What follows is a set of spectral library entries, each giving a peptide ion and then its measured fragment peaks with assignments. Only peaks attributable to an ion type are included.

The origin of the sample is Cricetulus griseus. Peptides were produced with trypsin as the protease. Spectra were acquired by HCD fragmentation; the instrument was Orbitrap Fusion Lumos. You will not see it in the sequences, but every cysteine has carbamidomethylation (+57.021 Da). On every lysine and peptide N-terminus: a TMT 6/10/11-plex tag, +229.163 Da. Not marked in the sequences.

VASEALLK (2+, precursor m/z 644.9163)
230.170	100	whole tag
301.244	24	a1
329.239	28	b1
376.277	45	y1
400.276	18	b2
487.309	9	b3
489.361	22	y2
588.357	8	a4
602.445	15	y3
616.351	27	b4
635.912	5	prec-H2O++
659.394	5	a5
673.482	16	y4
687.388	42	b5
772.478	5	a6
800.473	36	b6
802.525	6	y5
889.557	15	y6
913.557	17	b7
960.594	29	y7
ID confidence: 0.99